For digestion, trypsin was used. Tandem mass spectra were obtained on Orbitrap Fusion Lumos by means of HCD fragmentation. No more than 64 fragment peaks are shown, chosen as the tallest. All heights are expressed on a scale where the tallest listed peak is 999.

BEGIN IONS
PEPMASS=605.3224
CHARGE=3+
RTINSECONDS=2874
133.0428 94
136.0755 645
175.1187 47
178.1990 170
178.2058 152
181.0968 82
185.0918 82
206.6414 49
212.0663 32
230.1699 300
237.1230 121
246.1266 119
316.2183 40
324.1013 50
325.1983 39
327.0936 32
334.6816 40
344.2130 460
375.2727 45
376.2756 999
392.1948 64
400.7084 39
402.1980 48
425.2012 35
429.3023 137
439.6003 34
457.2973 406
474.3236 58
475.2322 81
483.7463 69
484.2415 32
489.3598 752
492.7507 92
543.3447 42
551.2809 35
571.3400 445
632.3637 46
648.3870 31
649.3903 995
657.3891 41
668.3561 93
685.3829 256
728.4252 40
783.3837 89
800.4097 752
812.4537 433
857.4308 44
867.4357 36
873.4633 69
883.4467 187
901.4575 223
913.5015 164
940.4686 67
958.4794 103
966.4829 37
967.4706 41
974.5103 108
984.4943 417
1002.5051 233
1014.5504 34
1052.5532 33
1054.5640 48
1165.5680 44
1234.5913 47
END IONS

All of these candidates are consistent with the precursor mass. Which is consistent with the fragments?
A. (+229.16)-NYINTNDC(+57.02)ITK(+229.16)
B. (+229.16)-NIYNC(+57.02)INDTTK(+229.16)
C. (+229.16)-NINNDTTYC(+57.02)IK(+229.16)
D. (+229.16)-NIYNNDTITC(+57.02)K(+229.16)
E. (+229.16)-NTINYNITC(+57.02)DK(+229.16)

The answer is (+229.16)-NINNDTTYC(+57.02)IK(+229.16), option C.

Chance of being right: 99%
Interpreted peaks: 376.2756 y1; 649.3903 y3; 489.3598 y2; 800.4097 b5; 136.0755 Y immonium; 344.2130 b1; 571.3400 b3; 812.4537 y4; 984.4943 b7-H2O; 457.2973 b2; 230.1699 cleaved tag; 685.3829 b4; 1002.5051 b7; 901.4575 b6; 883.4467 b6-H2O; 913.5015 y5; 429.3023 a2; 974.5103 a7; 133.0428 C(cam) immonium; 668.3561 b4-NH3; 783.3837 b5-NH3; 873.4633 a6; 324.1013 internal YC(+57.02); 632.3637 y3-NH3; 1165.5680 b8; 543.3447 a3; 657.3891 a4; 316.2183 a1; 325.1983 y3++; 1014.5504 y6